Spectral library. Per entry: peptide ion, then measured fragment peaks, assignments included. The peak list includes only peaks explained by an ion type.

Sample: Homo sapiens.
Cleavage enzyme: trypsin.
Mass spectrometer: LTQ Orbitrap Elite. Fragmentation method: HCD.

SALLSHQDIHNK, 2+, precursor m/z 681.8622
(272.161, 100) [b3]
(261.157, 79) [y2]
(978.472, 53) [y8]
(159.077, 47) [b2]
(852.424, 46) [b8]
(129.103, 45) [y1-H2O]
(398.216, 35) [y3]
(891.448, 30) [y7]
(131.082, 30) [a2]
(511.302, 29) [y4]
(468.186, 27) [int(SHQD)]
(225.099, 26) [int(SH)]
(965.513, 26) [b9]
(244.130, 23) [y2-NH3]
(252.111, 20) [int(HN)]
(1091.563, 20) [y9]
(147.113, 19) [y1]
(494.237, 10) [int(HQDI)]
(754.380, 10) [y6]
(626.333, 9) [y5]
(251.150, 7) [int(IH)]
(366.181, 7) [int(DIH)]
Reliability: very strong

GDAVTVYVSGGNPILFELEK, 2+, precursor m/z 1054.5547
(426.199, 100) [b5-H2O]
(244.093, 75) [b3]
(1303.695, 75) [y12]
(988.575, 66) [y8]
(665.351, 63) [y5]
(778.438, 54) [y6]
(136.076, 51) [imm Y]
(201.124, 47) [int(VT)]
(518.286, 41) [y4]
(1565.827, 40) [y14]
(444.211, 38) [b5]
(525.267, 38) [b6-H2O]
(343.162, 36) [b4]
(1216.663, 35) [y11]
(1402.761, 33) [y13]
(120.081, 29) [imm F]
(315.168, 27) [a4]
(183.114, 27) [int(VT-H2O)]
(263.140, 27) [int(VY)]
(173.129, 27) [int(VT-CO)]
(235.144, 27) [int(VY-CO)]
(129.103, 25) [y1-H2O]
(389.241, 25) [y3]
(390.205, 23) [int(LFE)]
(324.230, 23) [int(PIL)]
(600.343, 22) [int(PILFE)]
(688.330, 21) [b7-H2O]
(258.146, 20) [y2-H2O]
(276.156, 20) [y2]
(364.189, 19) [int(TVY)]
(147.113, 19) [y1]
Reliability: very strong

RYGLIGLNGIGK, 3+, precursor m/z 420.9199
(490.279, 100) [b4]
(462.284, 99) [a4]
(129.103, 41) [y1-H2O]
(204.135, 41) [y2]
(377.194, 38) [b3]
(143.118, 31) [int(GL-CO)]
(660.386, 30) [b6]
(658.389, 28) [y7]
(488.284, 23) [y5]
(172.072, 18) [int(NG)]
(575.368, 18) [a5]
(374.240, 17) [y4]
(342.179, 16) [int(GLNG)]
(285.157, 15) [int(GLN)]
(136.076, 13) [imm Y]
(147.113, 12) [y1]
(632.392, 11) [a6]
(471.259, 10) [y5-NH3]
(130.087, 10) [y1-NH3]
(186.124, 9) [y2-H2O]
(317.220, 8) [y3]
(171.113, 7) [int(GL)]
(544.309, 6) [y11-NH3(2+)]
(603.362, 6) [b5]
Reliability: very strong